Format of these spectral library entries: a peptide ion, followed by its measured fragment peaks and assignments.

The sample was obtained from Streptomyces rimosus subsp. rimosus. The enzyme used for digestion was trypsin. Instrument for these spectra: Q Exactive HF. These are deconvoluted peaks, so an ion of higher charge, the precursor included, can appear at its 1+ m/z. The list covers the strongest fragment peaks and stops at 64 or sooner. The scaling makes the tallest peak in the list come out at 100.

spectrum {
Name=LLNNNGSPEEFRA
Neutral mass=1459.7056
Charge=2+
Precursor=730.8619
* MZ: 102.055 | rel: 11 | assignment: immonium E
* MZ: 110.072 | rel: 78
* MZ: 112.087 | rel: 11 | assignment: immonium R-NH3
* MZ: 129.103 | rel: 46
* MZ: 130.087 | rel: 22
* MZ: 136.076 | rel: 33
* MZ: 147.113 | rel: 34
* MZ: 169.134 | rel: 13
* MZ: 171.113 | rel: 12
* MZ: 171.149 | rel: 15
* MZ: 175.119 | rel: 71
* MZ: 185.128 | rel: 22
* MZ: 185.165 | rel: 13
* MZ: 191.087 | rel: 24
* MZ: 197.128 | rel: 18
* MZ: 199.144 | rel: 14
* MZ: 199.181 | rel: 42 | assignment: a2
* MZ: 201.124 | rel: 21
* MZ: 213.160 | rel: 19
* MZ: 215.140 | rel: 38
* MZ: 226.120 | rel: 13
* MZ: 227.176 | rel: 20 | assignment: b2
* MZ: 228.135 | rel: 13
* MZ: 229.094 | rel: 13
* MZ: 229.119 | rel: 15
* MZ: 243.134 | rel: 44
* MZ: 270.145 | rel: 14
* MZ: 298.098 | rel: 11
* MZ: 324.193 | rel: 11 | assignment: b3-NH3
* MZ: 331.198 | rel: 19
* MZ: 342.204 | rel: 38
* MZ: 393.224 | rel: 16 | assignment: y3
* MZ: 441.271 | rel: 14
* MZ: 458.236 | rel: 16
* MZ: 515.260 | rel: 18
* MZ: 559.290 | rel: 22
* MZ: 576.832 | rel: 11
* MZ: 601.325 | rel: 12
* MZ: 614.330 | rel: 10
* MZ: 616.378 | rel: 28
* MZ: 631.332 | rel: 14
* MZ: 713.393 | rel: 24
* MZ: 714.368 | rel: 20
* MZ: 748.365 | rel: 100 | assignment: y6
* MZ: 808.328 | rel: 26
* MZ: 835.398 | rel: 25 | assignment: y7
* MZ: 847.416 | rel: 13
* MZ: 892.413 | rel: 65 | assignment: y8
* MZ: 921.412 | rel: 36
* MZ: 942.395 | rel: 20
* MZ: 944.562 | rel: 15
* MZ: 977.380 | rel: 12
* MZ: 1006.461 | rel: 34 | assignment: y9
* MZ: 1015.584 | rel: 13
* MZ: 1020.478 | rel: 40
* MZ: 1032.477 | rel: 14
* MZ: 1104.464 | rel: 29
* MZ: 1119.554 | rel: 20
* MZ: 1120.522 | rel: 20
* MZ: 1217.520 | rel: 12 | assignment: y11-NH3
* MZ: 1218.608 | rel: 18
* MZ: 1234.546 | rel: 31 | assignment: y11
* MZ: 1248.682 | rel: 16
* MZ: 1396.821 | rel: 13
}
Certainty: 99%

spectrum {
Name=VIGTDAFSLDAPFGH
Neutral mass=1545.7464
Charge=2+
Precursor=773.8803
* MZ: 110.072 | rel: 17 | assignment: immonium H
* MZ: 120.081 | rel: 17 | assignment: immonium F
* MZ: 129.103 | rel: 7
* MZ: 136.076 | rel: 13
* MZ: 143.118 | rel: 5 | assignment: int IG-CO
* MZ: 147.113 | rel: 4
* MZ: 156.077 | rel: 28 | assignment: y1
* MZ: 157.134 | rel: 5
* MZ: 159.076 | rel: 8 | assignment: int GT
* MZ: 159.091 | rel: 7
* MZ: 169.097 | rel: 5 | assignment: int AP
* MZ: 169.134 | rel: 6
* MZ: 171.113 | rel: 8 | assignment: int IG
* MZ: 173.129 | rel: 5 | assignment: int SL-CO
* MZ: 175.119 | rel: 14
* MZ: 183.150 | rel: 11
* MZ: 185.131 | rel: 5
* MZ: 185.165 | rel: 99 | assignment: a2
* MZ: 191.087 | rel: 5
* MZ: 197.129 | rel: 6
* MZ: 201.124 | rel: 7 | assignment: int SL
* MZ: 211.144 | rel: 5
* MZ: 213.100 | rel: 27 | assignment: y2
* MZ: 213.160 | rel: 33 | assignment: b2
* MZ: 214.157 | rel: 4
* MZ: 215.139 | rel: 5
* MZ: 221.129 | rel: 6
* MZ: 242.151 | rel: 4
* MZ: 243.134 | rel: 4
* MZ: 249.125 | rel: 5
* MZ: 256.093 | rel: 7 | assignment: int GTD-H2O
* MZ: 270.182 | rel: 8 | assignment: b3
* MZ: 274.104 | rel: 7 | assignment: int GTD
* MZ: 286.141 | rel: 6
* MZ: 314.171 | rel: 4
* MZ: 326.170 | rel: 7
* MZ: 326.206 | rel: 4
* MZ: 327.130 | rel: 4
* MZ: 345.140 | rel: 12 | assignment: int GTDA
* MZ: 360.167 | rel: 7 | assignment: y3
* MZ: 369.177 | rel: 4
* MZ: 370.150 | rel: 5
* MZ: 387.188 | rel: 6 | assignment: int IGTD
* MZ: 439.210 | rel: 7 | assignment: y4-H2O
* MZ: 444.210 | rel: 5
* MZ: 457.220 | rel: 100 | assignment: y4
* MZ: 492.212 | rel: 4
* MZ: 510.241 | rel: 5
* MZ: 528.258 | rel: 52 | assignment: y5
* MZ: 643.284 | rel: 22 | assignment: y6
* MZ: 756.366 | rel: 13 | assignment: y7
* MZ: 757.385 | rel: 4
* MZ: 843.400 | rel: 37 | assignment: y8
* MZ: 937.396 | rel: 5
* MZ: 979.488 | rel: 5
* MZ: 990.473 | rel: 24 | assignment: y9
* MZ: 1050.527 | rel: 5
* MZ: 1061.509 | rel: 14 | assignment: y10
* MZ: 1087.546 | rel: 18
* MZ: 1121.567 | rel: 5
* MZ: 1123.485 | rel: 5
* MZ: 1176.533 | rel: 12 | assignment: y11
* MZ: 1316.594 | rel: 4 | assignment: y13-H2O
* MZ: 1334.608 | rel: 30 | assignment: y13
}
Certainty: 99%

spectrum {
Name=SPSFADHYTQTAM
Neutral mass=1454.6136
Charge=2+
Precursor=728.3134
* MZ: 101.072 | rel: 35 | assignment: immonium Q
* MZ: 104.054 | rel: 21 | assignment: immonium M
* MZ: 110.072 | rel: 37 | assignment: immonium H
* MZ: 120.081 | rel: 48 | assignment: immonium F
* MZ: 133.032 | rel: 15
* MZ: 136.076 | rel: 23 | assignment: immonium Y
* MZ: 145.097 | rel: 25 | assignment: int TA-CO
* MZ: 150.059 | rel: 100 | assignment: y1
* MZ: 157.098 | rel: 80 | assignment: a2
* MZ: 157.134 | rel: 12
* MZ: 169.097 | rel: 14
* MZ: 173.093 | rel: 53 | assignment: int TA
* MZ: 173.128 | rel: 16
* MZ: 175.119 | rel: 32
* MZ: 185.092 | rel: 73 | assignment: b2
* MZ: 201.124 | rel: 49
* MZ: 207.113 | rel: 16 | assignment: int SF-CO
* MZ: 212.103 | rel: 23 | assignment: int TQ-H2O
* MZ: 221.096 | rel: 45 | assignment: y2
* MZ: 227.117 | rel: 12
* MZ: 229.118 | rel: 41
* MZ: 230.113 | rel: 20 | assignment: int TQ
* MZ: 235.109 | rel: 15 | assignment: int SF
* MZ: 254.114 | rel: 20 | assignment: b3-H2O
* MZ: 272.124 | rel: 23 | assignment: b3
* MZ: 272.172 | rel: 18
* MZ: 300.156 | rel: 59
* MZ: 300.191 | rel: 17
* MZ: 313.150 | rel: 12
* MZ: 483.220 | rel: 16
* MZ: 587.250 | rel: 12 | assignment: b6-H2O
* MZ: 605.261 | rel: 12 | assignment: b6
* MZ: 710.306 | rel: 20
* MZ: 714.320 | rel: 15 | assignment: y6
* MZ: 721.290 | rel: 15
* MZ: 742.317 | rel: 26 | assignment: b7
* MZ: 746.408 | rel: 22
* MZ: 799.337 | rel: 18
* MZ: 806.426 | rel: 17
* MZ: 839.358 | rel: 15
* MZ: 877.383 | rel: 14 | assignment: a8
* MZ: 905.378 | rel: 48 | assignment: b8
* MZ: 910.386 | rel: 14
* MZ: 919.405 | rel: 13
* MZ: 936.446 | rel: 14
* MZ: 950.400 | rel: 13
* MZ: 955.498 | rel: 21
* MZ: 988.415 | rel: 14 | assignment: b9-H2O
* MZ: 988.424 | rel: 18
* MZ: 1006.431 | rel: 67 | assignment: b9
* MZ: 1008.479 | rel: 16
* MZ: 1023.455 | rel: 32
* MZ: 1029.446 | rel: 14
* MZ: 1033.433 | rel: 28
* MZ: 1042.535 | rel: 34
* MZ: 1047.455 | rel: 20
* MZ: 1057.456 | rel: 28
* MZ: 1116.471 | rel: 40 | assignment: b10-H2O
* MZ: 1130.493 | rel: 54
* MZ: 1134.485 | rel: 34 | assignment: b10
* MZ: 1199.506 | rel: 31
* MZ: 1217.522 | rel: 76 | assignment: b11-H2O
* MZ: 1235.536 | rel: 18 | assignment: b11
* MZ: 1305.565 | rel: 12
}
Certainty: 99%

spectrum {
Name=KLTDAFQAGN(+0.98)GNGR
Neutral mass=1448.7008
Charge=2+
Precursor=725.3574
* MZ: 101.072 | rel: 6 | assignment: immonium Q
* MZ: 101.108 | rel: 6 | assignment: a1
* MZ: 106.044 | rel: 5
* MZ: 110.072 | rel: 11
* MZ: 112.087 | rel: 5 | assignment: immonium R-NH3
* MZ: 120.081 | rel: 4 | assignment: immonium F
* MZ: 129.066 | rel: 4 | assignment: int AG
* MZ: 129.103 | rel: 100
* MZ: 129.112 | rel: 4 | assignment: immonium R
* MZ: 130.087 | rel: 5
* MZ: 136.077 | rel: 4
* MZ: 147.113 | rel: 11
* MZ: 155.082 | rel: 6
* MZ: 175.120 | rel: 27 | assignment: y1
* MZ: 185.055 | rel: 4
* MZ: 185.092 | rel: 6
* MZ: 191.080 | rel: 16
* MZ: 197.166 | rel: 7
* MZ: 200.104 | rel: 7 | assignment: int QA
* MZ: 200.139 | rel: 4
* MZ: 214.193 | rel: 4 | assignment: a2
* MZ: 217.082 | rel: 4 | assignment: int TD
* MZ: 218.151 | rel: 8
* MZ: 224.177 | rel: 7 | assignment: b2-H2O
* MZ: 232.142 | rel: 5 | assignment: y2
* MZ: 242.186 | rel: 15 | assignment: b2
* MZ: 256.092 | rel: 4
* MZ: 272.175 | rel: 7
* MZ: 281.198 | rel: 4
* MZ: 308.077 | rel: 4
* MZ: 312.163 | rel: 4
* MZ: 329.194 | rel: 4
* MZ: 386.261 | rel: 6
* MZ: 403.206 | rel: 35 | assignment: y4
* MZ: 440.252 | rel: 4 | assignment: b4-H2O
* MZ: 458.263 | rel: 11 | assignment: b4
* MZ: 478.182 | rel: 4
* MZ: 501.302 | rel: 4 | assignment: a5
* MZ: 518.235 | rel: 4 | assignment: y5
* MZ: 529.299 | rel: 7 | assignment: b5
* MZ: 575.253 | rel: 22 | assignment: y6
* MZ: 645.362 | rel: 16
* MZ: 646.290 | rel: 27 | assignment: y7
* MZ: 649.277 | rel: 15
* MZ: 661.369 | rel: 9
* MZ: 664.317 | rel: 5
* MZ: 707.858 | rel: 5
* MZ: 715.892 | rel: 8
* MZ: 733.351 | rel: 5
* MZ: 743.412 | rel: 5
* MZ: 757.322 | rel: 4 | assignment: y8-NH3
* MZ: 774.349 | rel: 26 | assignment: y8
* MZ: 812.425 | rel: 3
* MZ: 813.432 | rel: 5
* MZ: 867.472 | rel: 10
* MZ: 872.452 | rel: 7
* MZ: 921.420 | rel: 42 | assignment: y9
* MZ: 971.506 | rel: 5
* MZ: 992.461 | rel: 45 | assignment: y10
* MZ: 1107.488 | rel: 28 | assignment: y11
* MZ: 1190.529 | rel: 6 | assignment: y12-H2O
* MZ: 1208.532 | rel: 69 | assignment: y12
* MZ: 1321.616 | rel: 35 | assignment: y13
* MZ: 1431.705 | rel: 34
}
Certainty: 99%